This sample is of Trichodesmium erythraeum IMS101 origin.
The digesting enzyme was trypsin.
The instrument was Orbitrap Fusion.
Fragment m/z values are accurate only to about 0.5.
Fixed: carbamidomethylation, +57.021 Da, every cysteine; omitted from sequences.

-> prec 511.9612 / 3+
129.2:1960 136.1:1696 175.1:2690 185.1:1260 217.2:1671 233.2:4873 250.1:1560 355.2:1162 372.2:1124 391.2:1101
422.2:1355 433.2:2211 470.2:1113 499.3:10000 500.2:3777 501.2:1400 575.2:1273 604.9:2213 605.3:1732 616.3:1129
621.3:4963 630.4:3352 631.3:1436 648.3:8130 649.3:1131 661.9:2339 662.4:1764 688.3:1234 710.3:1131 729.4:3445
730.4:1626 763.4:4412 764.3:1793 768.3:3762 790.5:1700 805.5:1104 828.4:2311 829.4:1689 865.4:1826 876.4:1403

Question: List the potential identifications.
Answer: NPNIRPLVMPINR [almost certain, 99%]

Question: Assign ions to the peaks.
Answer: {"175.1": "y1", "499.3": "y4", "250.1": "y4^2", "630.4": "y5", "729.4": "y6", "470.2": "y8^2", "604.9": "y10^2", "661.9": "y11^2", "710.3": "y12^2", "805.5": "b7", "422.2": "b4-NH3 or y7^2", "500.2": "y4 iso1", "631.3": "y5 iso1", "730.4": "y6 iso1"}

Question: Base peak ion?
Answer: That's y4 at m/z 499.3, in other words the last 4 residues (PINR), charge 1+.

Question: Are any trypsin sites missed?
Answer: Count: 0.